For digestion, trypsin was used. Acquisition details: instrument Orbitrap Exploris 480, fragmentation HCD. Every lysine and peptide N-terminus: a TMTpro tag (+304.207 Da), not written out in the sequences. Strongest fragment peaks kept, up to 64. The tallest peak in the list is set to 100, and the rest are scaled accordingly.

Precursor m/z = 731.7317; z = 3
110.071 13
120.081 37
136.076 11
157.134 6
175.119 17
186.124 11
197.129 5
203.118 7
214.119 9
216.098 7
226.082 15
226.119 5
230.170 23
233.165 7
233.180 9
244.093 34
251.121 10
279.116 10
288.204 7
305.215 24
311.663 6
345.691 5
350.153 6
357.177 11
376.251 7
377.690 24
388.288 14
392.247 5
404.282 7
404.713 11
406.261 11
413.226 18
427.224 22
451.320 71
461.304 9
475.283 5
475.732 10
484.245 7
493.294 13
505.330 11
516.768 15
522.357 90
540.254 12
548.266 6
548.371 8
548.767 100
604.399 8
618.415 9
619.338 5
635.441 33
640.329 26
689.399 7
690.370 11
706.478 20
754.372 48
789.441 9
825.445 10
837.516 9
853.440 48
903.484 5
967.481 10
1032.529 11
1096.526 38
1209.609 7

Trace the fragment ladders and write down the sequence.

A neutral mass of 2192.173 Da follows from the precursor at m/z 731.7317 with charge 3+.

y series read C-terminus first; origin at water plus a proton (19.018):
y1 451.320: +432.302 = K(+304.21)
y2 522.357: +71.037 = A
y3 635.441: +113.084 = L/I
y4 706.478: +71.037 = A
y5 837.516: +131.038 = M
From: last y ion; to: whole peptide (MH+); difference: 1355.66 = a gap that this step does not resolve

Starting from a proton (1.007), the b series reads from the N-terminus:
b1 406.261: +405.254 = T with the terminal +304.21
b2 493.294: +87.033 = S
b3 640.329: +147.035 = M(+15.99)
b4 754.372: +114.043 = N
b5 853.440: +99.068 = V
b6 967.481: +114.041 = N
b7 1096.526: +129.045 = E
b8 1209.609: +113.083 = L/I

Between the cleavages of b 1209.609 and y 837.516, by the precursor mass: 147.06 = F

The matched peptide reads TSM[Oxidation]NVNEIFMAIAK and has a calculated mass of 2192.183 Da. Note that the steps do not separate L from I.

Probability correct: 99%
Matched peaks: y1 (451.320), y2 (522.357), y3 (635.441), y4 (706.478), y5 (837.516), b1 (406.261), b2 (493.294), b3 (640.329), b4 (754.372), b5 (853.440), b6 (967.481), b7 (1096.526), b8 (1209.609), y2-NH3 (505.330), y3-NH3 (618.415), b2-H2O (475.283), b4-CH4SO (690.370), b5-CH4SO (789.441), b6-CH4SO (903.484), b7-CH4SO (1032.529), a5 (825.445), internal NV-CO (186.124), internal NV (214.119), internal NE-CO (216.098), internal NE-H2O (226.082), internal NE (244.093), internal FM-CO (251.121), internal FM (279.116), internal FMA (350.153), internal NEI (357.177), immonium F (120.081), cleaved tag (305.215)